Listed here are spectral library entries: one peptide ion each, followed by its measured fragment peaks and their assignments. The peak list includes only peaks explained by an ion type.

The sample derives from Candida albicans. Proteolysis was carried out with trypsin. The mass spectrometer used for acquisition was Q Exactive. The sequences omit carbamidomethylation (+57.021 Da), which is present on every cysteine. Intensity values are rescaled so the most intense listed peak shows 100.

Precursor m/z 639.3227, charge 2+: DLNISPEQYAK
Mz 101.0716, rel 9, label imm. Q
Mz 102.0553, rel 8, label imm. E
Mz 129.1024, rel 31, label y1-H2O
Mz 130.0863, rel 13, label y1-NH3
Mz 136.0756, rel 22, label imm. Y
Mz 147.1132, rel 13, label y1
Mz 200.1396, rel 20, label y2-H2O
Mz 201.1236, rel 85, label a2
Mz 228.1346, rel 14, label int. LN
Mz 229.1181, rel 33, label b2
Mz 343.1617, rel 40, label b3
Mz 355.1638, rel 11, label int. PEQ
Mz 381.2125, rel 12, label y3
Mz 509.2737, rel 7, label y4
Mz 735.3681, rel 60, label y6
Mz 822.3953, rel 100, label y7
Mz 935.4773, rel 15, label y8
Conf.: 99%

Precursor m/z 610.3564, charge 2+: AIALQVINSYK
Mz 86.0971, rel 100, label imm. L/I
Mz 87.0561, rel 5, label imm. N
Mz 101.0716, rel 13, label imm. Q
Mz 129.1024, rel 38, label y1-H2O
Mz 136.0756, rel 12, label imm. Y
Mz 147.1130, rel 11, label y1
Mz 157.1337, rel 67, label a2
Mz 185.1285, rel 52, label b2
Mz 228.1346, rel 5, label int. QV
Mz 242.1490, rel 5, label int. LQ
Mz 256.1656, rel 36, label b3
Mz 313.1866, rel 11, label int. ALQ
Mz 397.2069, rel 6, label y3
Mz 412.2553, rel 7, label int. ALQV
Mz 511.2520, rel 17, label y4
Mz 624.3340, rel 25, label y5
Mz 723.3995, rel 31, label y6
Mz 833.4427, rel 6, label y7-H2O
Mz 834.4272, rel 19, label y7-NH3
Mz 851.4610, rel 25, label y7
Mz 964.5468, rel 14, label y8
Mz 1035.5764, rel 27, label y9
Conf.: 99%